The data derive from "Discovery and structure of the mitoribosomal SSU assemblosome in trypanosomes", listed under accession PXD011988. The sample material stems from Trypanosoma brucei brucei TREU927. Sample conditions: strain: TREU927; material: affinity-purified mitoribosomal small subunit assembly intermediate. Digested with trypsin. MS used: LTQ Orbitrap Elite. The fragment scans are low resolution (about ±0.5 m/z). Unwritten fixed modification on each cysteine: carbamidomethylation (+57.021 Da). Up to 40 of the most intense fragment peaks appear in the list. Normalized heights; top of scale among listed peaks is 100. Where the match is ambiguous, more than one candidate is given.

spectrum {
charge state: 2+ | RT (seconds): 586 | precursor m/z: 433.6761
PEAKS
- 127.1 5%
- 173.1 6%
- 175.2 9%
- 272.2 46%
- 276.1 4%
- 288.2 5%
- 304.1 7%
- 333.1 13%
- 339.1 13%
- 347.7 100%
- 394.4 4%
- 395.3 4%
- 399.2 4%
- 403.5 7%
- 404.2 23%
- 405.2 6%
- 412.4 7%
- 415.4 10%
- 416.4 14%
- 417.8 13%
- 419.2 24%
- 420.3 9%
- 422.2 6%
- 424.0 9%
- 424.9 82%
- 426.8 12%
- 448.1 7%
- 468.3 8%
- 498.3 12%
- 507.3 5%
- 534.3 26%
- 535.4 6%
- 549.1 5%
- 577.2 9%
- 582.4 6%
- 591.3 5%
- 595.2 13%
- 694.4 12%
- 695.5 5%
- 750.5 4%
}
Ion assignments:
y1: 175.2
y2: 272.2
y3: 419.2
y4: 534.3
y5: 694.4
y5 2+: 347.7
b2: 173.1
b3: 333.1
b4: 448.1
b5: 595.2
b5-H2O: 577.2
precursor-H2O 2+: 424.9
y3 M+1: 420.3
y4 M+1: 535.4
y5 M+1: 695.5
Likeliest peptide: GDCDFPR
Conf.: 0.99
Modifications: only the fixed ones
Formula: C35H51N11O13S
Theoretical neutral mass: 865.3389 Da
Precursor error: -1.4 ppm
Bond coverage: 5 of 6
Protein: Uncharacterized protein (Tb05.45E22.590, Q57Z20)
Species: Trypanosoma brucei
Precursor neutral mass: 865.338 Da
Residues whose order the peaks leave open: G1-D2